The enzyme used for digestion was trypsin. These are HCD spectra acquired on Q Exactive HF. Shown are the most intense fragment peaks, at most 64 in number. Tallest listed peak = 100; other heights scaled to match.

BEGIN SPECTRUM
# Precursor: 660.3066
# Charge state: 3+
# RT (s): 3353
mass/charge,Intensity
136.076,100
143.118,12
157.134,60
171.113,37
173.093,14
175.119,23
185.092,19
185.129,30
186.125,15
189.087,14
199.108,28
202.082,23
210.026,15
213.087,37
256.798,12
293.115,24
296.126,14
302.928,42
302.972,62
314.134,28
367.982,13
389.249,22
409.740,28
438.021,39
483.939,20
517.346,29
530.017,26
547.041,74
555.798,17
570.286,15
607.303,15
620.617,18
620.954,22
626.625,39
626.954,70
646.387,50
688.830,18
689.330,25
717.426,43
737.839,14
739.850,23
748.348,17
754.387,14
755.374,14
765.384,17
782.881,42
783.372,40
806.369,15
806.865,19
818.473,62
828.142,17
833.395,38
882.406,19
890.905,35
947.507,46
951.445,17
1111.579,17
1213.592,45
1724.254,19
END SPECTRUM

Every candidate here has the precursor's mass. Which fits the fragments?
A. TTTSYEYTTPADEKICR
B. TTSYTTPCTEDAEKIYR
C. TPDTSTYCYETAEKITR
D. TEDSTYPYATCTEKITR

C: TPDTSTYCYETAEKITR. Matches (b and y ions) = 1 for A, 1 for B, 16 for C and 4 for D.

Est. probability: 99%
Annotated peaks: imm Y at 136.076, a_2 at 171.113, int. TA at 173.093, y_1 at 175.119, int. PD-CO at 185.092, y_3-H2O++ at 186.125, int. TS at 189.087, b_2 at 199.108, int. PD at 213.087, int. YE at 293.115, b_3-H2O at 296.126, b_3 at 314.134, y_3 at 389.249, y_7++ at 409.740, y_4 at 517.346, y_9++ at 555.798, y_10++ at 607.303, y_16+++ at 626.625, y_16+++ isotope at 626.954, y_5 at 646.387, y_11++ at 688.830, y_11++ isotope at 689.330, y_6 at 717.426, y_7 at 818.473, y_14++ at 833.395, y_15++ at 890.905, y_8 at 947.507, y_10 at 1213.592